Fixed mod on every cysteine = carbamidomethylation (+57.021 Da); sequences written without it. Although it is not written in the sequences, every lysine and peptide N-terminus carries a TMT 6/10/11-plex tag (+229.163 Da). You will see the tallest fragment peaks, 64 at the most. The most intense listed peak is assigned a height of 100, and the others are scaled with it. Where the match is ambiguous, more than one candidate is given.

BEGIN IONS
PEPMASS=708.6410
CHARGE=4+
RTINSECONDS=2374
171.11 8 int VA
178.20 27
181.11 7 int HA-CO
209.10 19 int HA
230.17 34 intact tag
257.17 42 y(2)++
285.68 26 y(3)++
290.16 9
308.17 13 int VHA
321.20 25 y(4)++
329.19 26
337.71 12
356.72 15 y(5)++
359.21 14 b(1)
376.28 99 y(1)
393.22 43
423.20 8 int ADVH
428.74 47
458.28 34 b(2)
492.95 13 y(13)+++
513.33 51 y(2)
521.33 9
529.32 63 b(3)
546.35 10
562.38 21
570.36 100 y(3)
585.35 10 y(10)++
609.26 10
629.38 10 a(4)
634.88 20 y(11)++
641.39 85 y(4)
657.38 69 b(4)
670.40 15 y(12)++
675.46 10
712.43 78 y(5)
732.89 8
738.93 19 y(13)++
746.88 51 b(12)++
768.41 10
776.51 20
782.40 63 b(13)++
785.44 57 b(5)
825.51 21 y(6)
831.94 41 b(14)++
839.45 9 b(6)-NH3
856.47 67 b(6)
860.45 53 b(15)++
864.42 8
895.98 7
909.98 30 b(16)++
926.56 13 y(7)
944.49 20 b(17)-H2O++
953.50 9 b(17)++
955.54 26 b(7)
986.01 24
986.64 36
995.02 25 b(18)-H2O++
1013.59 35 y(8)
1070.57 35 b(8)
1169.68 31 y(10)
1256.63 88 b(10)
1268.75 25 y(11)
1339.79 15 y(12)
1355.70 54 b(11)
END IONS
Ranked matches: {"EVAQQAVDADVHAVGVSTLAAGHK": "99%"}
Modifications: only the fixed ones | Formula: C117[13C]8H205N33[15N]2O39 | Matched intensity: 83% | Bonds covered: 22 of 23 | Measured neutral mass: 2830.535 Da

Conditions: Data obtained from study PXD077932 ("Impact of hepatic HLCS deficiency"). The sample comes from Mus musculus. Sample details: run type: fraction series; material: liver; genotype: Hlcs floxed; time: 24 h fasted; tmt mix: eGFP-injected control and iCre-injected Hlcs liver knockout; fraction: 1. Proteolysis: trypsin. For these measurements the instrument was Orbitrap Fusion Lumos and fragmentation was done by HCD.